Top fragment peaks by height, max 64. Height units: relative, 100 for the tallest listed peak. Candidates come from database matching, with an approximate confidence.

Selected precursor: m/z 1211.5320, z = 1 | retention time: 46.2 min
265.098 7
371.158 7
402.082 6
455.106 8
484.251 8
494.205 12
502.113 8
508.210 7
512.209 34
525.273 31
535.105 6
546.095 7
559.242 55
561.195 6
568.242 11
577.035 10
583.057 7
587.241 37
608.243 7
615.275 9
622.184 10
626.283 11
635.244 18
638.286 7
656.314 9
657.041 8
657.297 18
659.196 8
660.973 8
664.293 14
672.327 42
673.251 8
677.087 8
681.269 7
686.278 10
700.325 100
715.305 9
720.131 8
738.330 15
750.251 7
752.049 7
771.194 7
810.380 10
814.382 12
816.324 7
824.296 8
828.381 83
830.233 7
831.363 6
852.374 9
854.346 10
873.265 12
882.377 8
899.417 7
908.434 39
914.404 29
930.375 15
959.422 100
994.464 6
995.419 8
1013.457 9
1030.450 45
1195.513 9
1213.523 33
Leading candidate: STDPWIQMAY
Reliability: near certain, 99%
Competing matches: none found
PTMs: none | Formula: C55H78N12O17S | Matched intensity: 54% | Cleavages seen: 6 of 9 | Source protein: Lysine-specific histone demethylase 2 (KDM1B, Q8NB78) | Neutral mass: 1210.525 Da | Order not shown by the fragments: S1-D3, P4-W5
Ions assigned:
mz,ion
700.325,b6
959.422,b8
828.381,b7
559.242,a5
1030.450,b9
672.327,a6
908.434,y7
587.241,b5
512.209,y4
525.273,int(PWIQ)
494.205,y4-18
656.314,int(PWIQM)

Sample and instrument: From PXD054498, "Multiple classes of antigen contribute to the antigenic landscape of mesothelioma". The origin of the sample is Homo sapiens. Sample conditions: material: pleural effusion cells; clinical group: epithelioid malignant pleural mesothelioma; extract: HLA class I peptides (W6/32 immunoprecipitation). No enzymatic digestion preceded the measurement of these peptides. Spectra from Bruker Daltonics timsTOF series.